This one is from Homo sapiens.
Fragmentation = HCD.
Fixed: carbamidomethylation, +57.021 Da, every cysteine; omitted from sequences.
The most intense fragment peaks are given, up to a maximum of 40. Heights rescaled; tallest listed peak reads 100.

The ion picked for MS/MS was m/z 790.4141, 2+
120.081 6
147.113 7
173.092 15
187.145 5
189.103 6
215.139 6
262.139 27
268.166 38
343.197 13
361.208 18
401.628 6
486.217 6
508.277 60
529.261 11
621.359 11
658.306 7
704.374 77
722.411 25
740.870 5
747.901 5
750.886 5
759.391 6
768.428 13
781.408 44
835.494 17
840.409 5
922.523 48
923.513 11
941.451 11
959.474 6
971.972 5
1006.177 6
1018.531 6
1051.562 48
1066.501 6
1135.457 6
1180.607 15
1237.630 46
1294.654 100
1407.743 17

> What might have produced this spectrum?
ATLGGEESLTIFVDK
Estimated probability: 99%
Runners-up: none

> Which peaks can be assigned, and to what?
1294.654: y12
704.374: y13++
508.277: y4
1051.562: y9
922.523: y8
1237.630: y11
781.408: precursor-H2O++
268.166: b3-H2O
262.139: y2
722.411: y6
361.208: y3
1407.743: y13
835.494: y7
1180.607: y10
173.092: b2
343.197: b4
941.451: b10-H2O
529.261: b6
621.359: y5
658.306: b7
147.113: y1
959.474: b10
215.139: int. TL
120.081: Imm-F
187.145: int. TL-CO
840.409: b9-H2O